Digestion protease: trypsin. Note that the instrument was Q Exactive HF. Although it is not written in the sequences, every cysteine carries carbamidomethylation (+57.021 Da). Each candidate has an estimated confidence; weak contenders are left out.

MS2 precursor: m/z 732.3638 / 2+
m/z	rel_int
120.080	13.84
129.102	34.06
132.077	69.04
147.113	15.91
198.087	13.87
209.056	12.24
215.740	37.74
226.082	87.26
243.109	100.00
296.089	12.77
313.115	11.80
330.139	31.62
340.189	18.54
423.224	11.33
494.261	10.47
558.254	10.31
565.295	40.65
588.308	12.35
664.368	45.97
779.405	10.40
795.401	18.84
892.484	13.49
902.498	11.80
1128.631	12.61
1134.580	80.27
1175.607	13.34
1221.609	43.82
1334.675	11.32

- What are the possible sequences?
  NQSPELMVAAFEK (secure)

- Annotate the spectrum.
  120.080 = imm(F), 129.102 = y1-H2O, 147.113 = y1, 226.082 = b2-NH3, 243.109 = b2, 313.115 = b3-NH3, 330.139 = b3, 423.224 = y3, 494.261 = y4, 565.295 = y5, 664.368 = y6, 795.401 = y7, 1134.580 = y10, 1221.609 = y11

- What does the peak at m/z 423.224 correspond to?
  m/z 423.224 is due to y3, that is, the last 3 residues (FEK), charge 1+.

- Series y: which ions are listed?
  y1, y3, y4, y5, y6, y7, y10 and y11.

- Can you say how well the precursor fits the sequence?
  Theoretical m/z 732.3636; mass error +0.3 ppm.

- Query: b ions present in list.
  b2 and b3.